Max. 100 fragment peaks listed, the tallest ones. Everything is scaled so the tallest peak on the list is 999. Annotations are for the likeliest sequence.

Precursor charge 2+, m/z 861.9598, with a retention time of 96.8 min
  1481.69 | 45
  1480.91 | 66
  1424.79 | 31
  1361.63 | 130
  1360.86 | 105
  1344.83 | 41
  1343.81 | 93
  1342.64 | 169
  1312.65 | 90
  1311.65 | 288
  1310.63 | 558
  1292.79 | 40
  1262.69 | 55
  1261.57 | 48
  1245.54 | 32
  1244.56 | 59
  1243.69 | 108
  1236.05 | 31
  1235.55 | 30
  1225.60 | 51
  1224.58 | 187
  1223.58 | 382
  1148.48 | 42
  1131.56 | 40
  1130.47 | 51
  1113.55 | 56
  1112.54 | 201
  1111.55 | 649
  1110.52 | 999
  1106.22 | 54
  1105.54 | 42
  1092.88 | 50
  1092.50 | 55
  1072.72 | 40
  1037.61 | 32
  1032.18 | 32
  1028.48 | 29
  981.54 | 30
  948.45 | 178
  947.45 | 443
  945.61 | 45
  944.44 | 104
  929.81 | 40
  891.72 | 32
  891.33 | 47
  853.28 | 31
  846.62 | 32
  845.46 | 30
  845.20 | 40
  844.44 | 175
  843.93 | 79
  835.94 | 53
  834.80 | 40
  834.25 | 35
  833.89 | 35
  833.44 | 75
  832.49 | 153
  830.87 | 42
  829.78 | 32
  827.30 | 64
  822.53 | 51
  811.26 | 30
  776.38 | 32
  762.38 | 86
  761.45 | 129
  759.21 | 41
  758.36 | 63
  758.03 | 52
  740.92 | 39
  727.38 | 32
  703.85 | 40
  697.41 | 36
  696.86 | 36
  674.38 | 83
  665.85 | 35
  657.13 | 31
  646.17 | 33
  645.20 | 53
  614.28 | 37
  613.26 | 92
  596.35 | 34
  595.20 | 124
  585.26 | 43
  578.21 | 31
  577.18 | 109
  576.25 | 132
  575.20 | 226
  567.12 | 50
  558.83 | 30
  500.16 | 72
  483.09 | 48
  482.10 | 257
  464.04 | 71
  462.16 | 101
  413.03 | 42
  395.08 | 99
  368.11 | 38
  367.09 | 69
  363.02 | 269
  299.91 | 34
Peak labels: y3 +SEK 363.02, y4 +V 462.16, y5 +L 575.20, y6 +V 674.38, y7 +S 761.45, y8 +A 832.49, y9 +D 947.45, y10 +Y 1110.52, y11 +I 1223.58, y12 +S 1310.63, b5 500.16, b6 +I 613.26, b7 +Y 776.38, b8 +D 891.33, b11 +ASV 1148.48, b12 +L 1261.57, b13 +V 1360.86, y10-H2O 1092.50, b4-H2O 395.08, b5-H2O 482.10, b6-H2O 595.20, b7-H2O 758.36, b9-H2O 944.44, b11-H2O 1130.47, b12-H2O 1243.69, b13-H2O 1342.64, a6 585.26, b5-H2O isotope 483.09, b6-H2O isotope 596.35, b6 isotope 614.28, y8 isotope 833.44, b9-H2O isotope 945.61, y9 isotope 948.45, y10 isotope 1111.55, b11-H2O isotope 1131.56, y11 isotope 1224.58, b12-H2O isotope 1244.56, y12 isotope 1311.65, b13-H2O isotope 1343.81
Ranking:
- ELGLSIYDASVLVSEK [0.99]
Modified residues: none
Cleavages seen: 10 of 15
Measured neutral mass: 1721.905 Da
Order not shown by the fragments: E1-L4, S14-K16

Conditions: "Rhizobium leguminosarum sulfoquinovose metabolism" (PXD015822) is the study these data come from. The sample originates from Rhizobium cf. leguminosarum. Conditions of this sample: material: whole cell lysate; treatment: sulfoquinovose. Protease: trypsin. The measurements used LTQ Orbitrap Elite as the mass spectrometer and CID for fragmentation. MS2 resolution: low (0.5 m/z tolerance).